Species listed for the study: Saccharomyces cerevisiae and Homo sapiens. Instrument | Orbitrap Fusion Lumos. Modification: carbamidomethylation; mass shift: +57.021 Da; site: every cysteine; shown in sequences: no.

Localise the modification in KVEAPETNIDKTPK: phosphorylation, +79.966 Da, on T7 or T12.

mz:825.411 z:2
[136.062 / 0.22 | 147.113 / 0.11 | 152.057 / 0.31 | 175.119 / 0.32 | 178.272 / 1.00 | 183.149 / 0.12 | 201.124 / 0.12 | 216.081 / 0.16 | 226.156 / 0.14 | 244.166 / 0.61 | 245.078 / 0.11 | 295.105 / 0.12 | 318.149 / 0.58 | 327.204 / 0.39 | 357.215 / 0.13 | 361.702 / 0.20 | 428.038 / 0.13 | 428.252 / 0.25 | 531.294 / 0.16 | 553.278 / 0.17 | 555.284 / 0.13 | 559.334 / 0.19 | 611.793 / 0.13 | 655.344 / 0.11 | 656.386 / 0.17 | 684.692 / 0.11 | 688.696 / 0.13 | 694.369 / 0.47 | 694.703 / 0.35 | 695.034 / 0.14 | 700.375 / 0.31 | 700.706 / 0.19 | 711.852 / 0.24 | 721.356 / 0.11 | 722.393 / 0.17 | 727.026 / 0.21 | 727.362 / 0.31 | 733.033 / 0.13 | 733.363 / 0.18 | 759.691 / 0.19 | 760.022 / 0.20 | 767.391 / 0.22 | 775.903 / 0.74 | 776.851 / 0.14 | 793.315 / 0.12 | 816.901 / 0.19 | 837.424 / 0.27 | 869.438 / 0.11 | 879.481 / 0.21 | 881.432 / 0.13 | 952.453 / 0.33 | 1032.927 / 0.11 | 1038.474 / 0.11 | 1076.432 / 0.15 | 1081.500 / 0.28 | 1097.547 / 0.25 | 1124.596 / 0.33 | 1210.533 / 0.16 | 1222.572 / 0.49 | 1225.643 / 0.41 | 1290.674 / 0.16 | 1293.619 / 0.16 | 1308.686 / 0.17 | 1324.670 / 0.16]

Take y4 at 553.278, b10 at 1097.547 and b11 at 1225.643: this evidence fits T12 and not T7. T12 is the modified position, so the peptide reads KVEAPETNIDKT[Phospho]PK.

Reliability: 0.99
Peak assignments:
- y1, 147.113
- y2-18, 226.156
- y2, 244.166
- y3-98, 327.204
- b3, 357.215
- b4, 428.252
- y4, 553.278
- internal-PETNI, 555.284
- y10^2+, 611.793
- prec-17^2+, 816.901
- b8, 869.438
- b10, 1097.547
- y10-98, 1124.596
- y10, 1222.572
- b11, 1225.643
- y11, 1293.619
- b12-98, 1308.686
- y12-98, 1324.670